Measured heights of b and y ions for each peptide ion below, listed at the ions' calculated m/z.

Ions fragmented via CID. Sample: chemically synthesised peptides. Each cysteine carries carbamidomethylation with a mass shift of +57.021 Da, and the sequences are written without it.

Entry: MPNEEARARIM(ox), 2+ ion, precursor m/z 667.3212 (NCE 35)
```text
229.101(2%) b2
279.137(5%) y2
331.692(1%) y5^2
343.143(4%) b3
367.211(7%) y6^2
414.687(3%) b7^2
431.732(14%) y7^2
435.238(4%) y3
450.206(1%) b8^2
472.186(11%) b4
496.253(7%) y8^2
506.276(14%) y4
528.256(100%) b9^2
553.275(26%) y9^2
584.798(61%) b10^2
601.229(25%) b5
672.266(1%) b6
733.414(15%) y6
828.367(12%) b7
862.456(4%) y7
899.404(4%) b8
991.499(1%) y8
1055.505(2%) b9
1105.542(1%) y9
1168.589(2%) b10
1202.595(1%) y10
```

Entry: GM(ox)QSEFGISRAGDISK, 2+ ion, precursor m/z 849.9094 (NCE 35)
```text
333.123(4%) b3
347.229(72%) y3
417.227(1%) y8^2
420.155(3%) b4
462.256(8%) y4
502.280(2%) y10^2
519.277(17%) y5
549.197(5%) b5
555.256(2%) b10^2
575.814(8%) y11^2
590.314(27%) y6
619.285(2%) b12^2
640.336(6%) y12^2
676.799(10%) b13^2
683.852(22%) y13^2
696.266(7%) b6
733.341(6%) b14^2
746.416(20%) y7
747.881(26%) y14^2
753.287(4%) b7
776.857(14%) b15^2
821.399(11%) y15^2
833.448(78%) y8
866.371(6%) b8
946.532(15%) y9
953.403(5%) b9
1003.553(63%) y10
1109.504(18%) b10
1150.621(76%) y11
1180.542(15%) b11
1237.563(9%) b12
1279.664(16%) y12
1352.590(100%) b13
1366.696(19%) y13
1465.674(43%) b14
1494.755(4%) y14
1552.706(11%) b15
```

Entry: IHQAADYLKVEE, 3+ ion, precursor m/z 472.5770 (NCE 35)
```text
148.060(7%) y1
190.108(1%) b3^2
225.627(1%) b4^2
251.150(2%) b2
252.637(1%) y4^2
261.145(4%) b5^2
277.103(2%) y2
309.179(6%) y5^2
318.659(9%) b6^2
376.171(2%) y3
379.209(1%) b3
390.711(13%) y6^2
400.190(30%) b7^2
448.224(14%) y7^2
450.246(3%) b4
456.732(14%) b8^2
483.743(1%) y8^2
504.266(26%) y4
519.261(1%) y9^2
521.283(10%) b5
570.314(5%) b10^2
583.290(1%) y10^2
617.350(24%) y5
634.835(100%) b11^2
636.310(16%) b6
651.820(1%) y11^2
780.414(6%) y6
799.373(7%) b7
895.441(4%) y7
912.457(1%) b8
1040.552(1%) b9
```

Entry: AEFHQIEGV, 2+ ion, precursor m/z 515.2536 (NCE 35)
```text
175.108(30%) y2
201.087(6%) b2
243.111(1%) b4^2
304.150(16%) y3
348.155(1%) b3
363.682(1%) b6^2
415.214(2%) y7^2
417.234(3%) y4
428.203(12%) b7^2
456.714(37%) b8^2
479.735(1%) y8^2
485.214(5%) b4
545.293(3%) y5
613.273(7%) b5
682.352(2%) y6
726.357(65%) b6
829.420(12%) y7
855.400(100%) b7
912.421(21%) b8
958.463(1%) y8
```

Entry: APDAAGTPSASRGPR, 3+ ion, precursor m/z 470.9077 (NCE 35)
```text
169.097(5%) b2
175.119(1%) y1
243.151(1%) y4^2
272.172(1%) y2
284.124(14%) b3
322.185(1%) y6^2
329.193(1%) y3
355.161(12%) b4
365.701(1%) y7^2
414.228(7%) y8^2
426.198(15%) b5
464.752(23%) y9^2
483.220(1%) b6
485.294(1%) y4
493.262(86%) y10^2
528.781(44%) y11^2
541.765(1%) b12^2
564.299(26%) y12^2
570.276(1%) b13^2
572.326(1%) y5
584.267(3%) b7
618.802(1%) b14^2
621.813(100%) y13^2
643.363(1%) y6
670.339(10%) y14^2
681.320(1%) b8
827.448(1%) y8
839.389(1%) b10
928.496(1%) y9
```

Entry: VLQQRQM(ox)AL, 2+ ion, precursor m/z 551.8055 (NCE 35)
```text
203.139(4%) y2
213.160(7%) b2
313.193(1%) b5^2
317.671(1%) y5^2
341.218(8%) b3
350.174(9%) y3
377.222(1%) b6^2
445.729(39%) y7^2
450.740(23%) b7^2
469.277(21%) b4
478.233(60%) y4
486.258(100%) b8^2
502.271(9%) y8^2
625.378(8%) b5
634.334(10%) y5
753.437(9%) b6
762.393(16%) y6
890.451(15%) y7
900.472(6%) b7
971.509(1%) b8
1003.535(1%) y8
```

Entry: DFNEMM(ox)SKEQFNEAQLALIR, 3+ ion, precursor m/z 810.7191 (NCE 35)
```text
263.103(1%) b2
288.203(13%) y2
293.208(1%) y5^2
357.237(1%) y6^2
377.146(1%) b3
392.756(2%) y7^2
401.287(44%) y3
457.277(2%) y8^2
472.324(37%) y4
500.199(1%) b8^2
506.188(4%) b4
514.298(3%) y9^2
564.720(7%) b9^2
585.408(37%) y5
587.833(6%) y10^2
628.750(11%) b10^2
637.229(3%) b5
702.284(30%) b11^2
713.467(46%) y6
716.383(5%) y12^2
759.305(12%) b12^2
780.431(13%) y13^2
784.264(68%) b6
784.504(68%) y7
823.827(41%) b13^2
823.947(41%) y14^2
859.345(29%) b14^2
871.296(11%) b7
897.464(4%) y15^2
913.547(20%) y8
923.375(25%) b15^2
962.985(11%) y16^2
979.917(61%) b16^2
999.391(13%) b8
1015.435(100%) b17^2
1027.506(37%) y17^2
1027.589(37%) y9
1071.977(56%) b18^2
1084.527(10%) y18^2
1128.434(66%) b9
1128.519(66%) b19^2
1174.658(11%) y10
1256.492(10%) b10
1302.716(1%) y11
1403.561(6%) b11
1431.759(1%) y12
1517.604(1%) b12
1559.854(1%) y13
1646.646(1%) b13
1646.886(1%) y14
1717.683(1%) b14
1793.921(1%) y15
1845.742(1%) b15
1958.826(1%) b16
```

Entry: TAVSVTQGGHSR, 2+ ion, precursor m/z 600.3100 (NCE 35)
```text
173.092(2%) b2
175.119(1%) y1
262.151(9%) y2
272.160(7%) b3
321.159(1%) y6^2
359.193(7%) b4
371.683(5%) y7^2
399.210(8%) y3
421.217(4%) y8^2
456.231(19%) y4
458.261(5%) b5
464.733(46%) y9^2
513.253(43%) y5
513.254(43%) b11^2
514.268(69%) y10^2
549.786(7%) y11^2
559.309(4%) b6
641.311(31%) y6
687.367(4%) b7
742.359(100%) y7
744.389(4%) b8
801.410(1%) b9
841.427(24%) y8
928.460(52%) y9
938.469(11%) b10
1025.501(5%) b11
1027.528(8%) y10
1098.565(1%) y11
```

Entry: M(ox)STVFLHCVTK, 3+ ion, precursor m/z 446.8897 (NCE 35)
```text
147.113(2%) y1
174.118(1%) y3^2
235.075(6%) b2
248.160(1%) y2
254.133(1%) y4^2
322.663(8%) y5^2
336.122(1%) b3
347.229(2%) y3
379.205(10%) y6^2
416.705(3%) b7^2
435.191(100%) b4
452.739(24%) y7^2
496.720(1%) b8^2
502.273(17%) y8^2
507.260(7%) y4
546.254(2%) b9^2
552.797(34%) y9^2
582.259(2%) b5
596.313(24%) y10^2
644.318(8%) y5
695.343(1%) b6
757.403(2%) y6
904.471(1%) y7
1003.539(1%) y8
1091.501(1%) b9
```

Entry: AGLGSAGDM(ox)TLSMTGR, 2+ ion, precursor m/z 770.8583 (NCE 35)
```text
232.140(4%) y2
242.150(1%) b3
299.171(3%) b4
333.188(23%) y3
386.203(5%) b5
457.241(8%) b6
464.229(25%) y4
514.231(2%) y9^2
514.262(2%) b7
551.261(86%) y5
578.260(10%) y11^2
621.776(8%) y12^2
629.289(12%) b8
650.287(25%) y13^2
664.345(18%) y6
706.829(24%) y14^2
735.340(16%) y15^2
765.392(13%) y7
776.324(1%) b9
877.372(7%) b10
912.428(28%) y8
990.456(16%) b11
1027.455(23%) y9
1077.488(7%) b12
1084.476(100%) y10
1155.513(46%) y11
1208.529(8%) b13
1242.545(16%) y12
1299.567(10%) y13
1309.576(6%) b14
1366.598(3%) b15
1412.651(1%) y14
```